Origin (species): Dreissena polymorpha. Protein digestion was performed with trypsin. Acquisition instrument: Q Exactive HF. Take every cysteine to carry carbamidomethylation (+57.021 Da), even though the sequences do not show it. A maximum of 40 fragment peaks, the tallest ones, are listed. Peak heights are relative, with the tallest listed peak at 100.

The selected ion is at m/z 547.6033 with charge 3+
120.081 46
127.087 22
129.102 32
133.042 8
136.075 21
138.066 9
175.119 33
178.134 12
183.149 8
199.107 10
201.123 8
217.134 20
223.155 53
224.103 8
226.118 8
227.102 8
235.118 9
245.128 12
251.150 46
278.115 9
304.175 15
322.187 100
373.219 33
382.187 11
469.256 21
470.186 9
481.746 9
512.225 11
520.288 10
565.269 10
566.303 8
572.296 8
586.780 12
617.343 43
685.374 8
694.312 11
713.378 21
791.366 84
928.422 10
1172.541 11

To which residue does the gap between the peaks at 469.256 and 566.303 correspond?
The separation is 97.047, consistent with proline (P) at residue mass 97.053.

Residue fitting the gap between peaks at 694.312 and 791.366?
Measured gap 97.054 versus residue mass 97.053: a match to proline (P).

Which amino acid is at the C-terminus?
Arginine, written R.

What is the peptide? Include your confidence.
HLAFPFHPEQDFR (high, 99%)

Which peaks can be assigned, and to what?
immonium F (120.081), y1 (175.119), internal PE-CO (199.107), internal FP-CO (217.134), a2 (223.155), internal PE (227.102), internal HP (235.118), internal FP (245.128), b2 (251.150), b3-H2O (304.175), b3 (322.187), internal PFH (382.187), b4 (469.256), internal PEQD (470.186), y4 (565.269), b5 (566.303), y9^2 (586.780), y5 (694.312), b6 (713.378), y6 (791.366), y7 (928.422), y9 (1172.541)

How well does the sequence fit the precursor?
From the calculated m/z, 547.6038, an error of -0.9 ppm follows.

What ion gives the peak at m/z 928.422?
Peak at m/z 928.422, assigned y7: the last 7 residues (HPEQDFR), charge 1+.

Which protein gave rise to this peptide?
Galectin (DPMN_086799, A0A9D4KRN7), residues 83 to 95.

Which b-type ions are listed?
b2, b3, b4, b5 and b6.